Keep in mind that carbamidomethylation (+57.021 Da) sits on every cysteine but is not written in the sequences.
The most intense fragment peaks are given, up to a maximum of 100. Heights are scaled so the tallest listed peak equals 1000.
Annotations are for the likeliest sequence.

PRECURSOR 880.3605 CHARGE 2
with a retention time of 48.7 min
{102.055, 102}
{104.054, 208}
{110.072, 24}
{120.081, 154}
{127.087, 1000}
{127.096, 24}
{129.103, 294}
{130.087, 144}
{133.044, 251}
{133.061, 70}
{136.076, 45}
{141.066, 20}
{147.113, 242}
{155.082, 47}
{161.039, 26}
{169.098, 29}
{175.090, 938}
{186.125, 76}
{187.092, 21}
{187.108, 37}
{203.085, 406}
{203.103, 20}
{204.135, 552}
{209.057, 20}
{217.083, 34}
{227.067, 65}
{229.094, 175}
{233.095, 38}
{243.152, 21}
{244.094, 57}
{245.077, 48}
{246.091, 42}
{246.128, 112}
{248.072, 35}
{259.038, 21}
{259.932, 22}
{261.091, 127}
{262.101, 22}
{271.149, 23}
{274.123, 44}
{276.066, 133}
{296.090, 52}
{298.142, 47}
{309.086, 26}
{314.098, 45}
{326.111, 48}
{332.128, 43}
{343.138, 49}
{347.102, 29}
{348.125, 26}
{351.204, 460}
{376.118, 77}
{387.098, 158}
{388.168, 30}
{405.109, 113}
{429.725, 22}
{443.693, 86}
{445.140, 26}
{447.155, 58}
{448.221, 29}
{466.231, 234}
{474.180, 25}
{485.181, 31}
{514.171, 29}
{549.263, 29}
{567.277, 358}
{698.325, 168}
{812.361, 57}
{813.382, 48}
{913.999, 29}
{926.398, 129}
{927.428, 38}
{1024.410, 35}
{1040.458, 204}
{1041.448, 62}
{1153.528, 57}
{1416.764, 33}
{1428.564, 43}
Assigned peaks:
y1 +K 147.113
y2 +G 204.135
y3 +F 351.204
y4 +D 466.231
y5 +T 567.277
y6 +M 698.325
y7 +N 812.361
y8 +N 926.398
y9 +N 1040.458
y10 +L 1153.528
b2 +AM 203.085
b3 +E 332.128
b4 +D 447.155
y1-H2O 129.103
y1-NH3 130.087
y2-H2O 186.125
y2-NH3 187.108
y4-H2O 448.221
y5-H2O 549.263
a2 175.090
internal TD 217.083
internal ED-H2O 227.067
internal NN 229.094
internal MT 233.095
internal ED 245.077
internal NM 246.091
internal CL-CO 246.128
internal DC-CO 248.072
internal ME 261.091
internal CL 274.123
internal DC 276.066
internal NNN 343.138
internal MTD 348.125
internal MED 376.118
internal EDC-H2O 387.098
internal CLN 388.168
internal EDC 405.109
internal NNNM 474.180
E immonium 102.055
M immonium 104.054
F immonium 120.081
C(cam) immonium 133.044
Best match: AMEDCLNNNMTDFGK
Certainty: high
Could also be: none
Molecular formula: C70H110N20O27S3; Backbone bonds with an ion: 13 of 14; Precursor neutral mass: 1758.706 Da; Order not fixed by the main ion series: A1-M2

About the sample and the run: Experimental condition: material: cell pellet. Protein cleavage by trypsin. These spectra were measured on Q Exactive.